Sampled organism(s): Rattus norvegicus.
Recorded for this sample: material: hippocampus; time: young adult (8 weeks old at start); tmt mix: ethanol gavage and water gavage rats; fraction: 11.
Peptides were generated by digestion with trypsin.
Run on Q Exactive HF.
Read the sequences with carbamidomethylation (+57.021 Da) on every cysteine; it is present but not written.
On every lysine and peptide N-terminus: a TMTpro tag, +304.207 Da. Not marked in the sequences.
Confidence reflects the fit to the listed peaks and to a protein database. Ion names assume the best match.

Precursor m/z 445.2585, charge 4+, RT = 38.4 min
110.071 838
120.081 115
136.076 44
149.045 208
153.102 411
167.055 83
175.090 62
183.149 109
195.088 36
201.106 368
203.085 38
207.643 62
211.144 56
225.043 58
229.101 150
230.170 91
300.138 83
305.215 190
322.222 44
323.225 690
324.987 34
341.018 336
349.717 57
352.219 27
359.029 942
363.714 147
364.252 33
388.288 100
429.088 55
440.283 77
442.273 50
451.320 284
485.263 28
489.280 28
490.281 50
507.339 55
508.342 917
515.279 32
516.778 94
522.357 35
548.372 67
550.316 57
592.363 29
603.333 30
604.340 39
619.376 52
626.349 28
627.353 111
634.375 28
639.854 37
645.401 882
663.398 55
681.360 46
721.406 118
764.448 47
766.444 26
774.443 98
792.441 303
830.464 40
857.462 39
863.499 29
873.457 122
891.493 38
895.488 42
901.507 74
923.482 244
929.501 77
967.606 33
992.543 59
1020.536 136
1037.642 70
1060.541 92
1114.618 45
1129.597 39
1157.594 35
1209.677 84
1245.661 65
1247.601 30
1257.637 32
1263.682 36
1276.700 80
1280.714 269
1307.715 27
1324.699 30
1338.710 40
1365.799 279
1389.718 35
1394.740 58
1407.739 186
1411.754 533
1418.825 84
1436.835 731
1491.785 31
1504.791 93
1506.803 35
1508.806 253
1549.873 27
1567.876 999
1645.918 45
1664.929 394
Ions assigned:
y1+ +K	451.320
y2+ +G	508.342
y3+ +H	645.401
y4+ +E	774.443
b6+	891.493
y8-H2O+	1114.618
y9-H2O+	1245.661
a6+	863.499
internal PMA	300.138
Imm-H	110.071
intact tag	305.215
Best candidate: LPMASSLEHGK 0.99
Modified residues: only the fixed ones
Calculated monoisotopic mass: 1777.0053 Da
Error: -0.2 ppm
Matched intensity: 23%
Backbone bonds with an ion: 5 of 10
Protein: Spectrin beta chain, non-erythrocytic 2 (Sptbn2, Q9QWN8)
Residues: 1508-1518
Order not fixed by the main ion series: L1-S6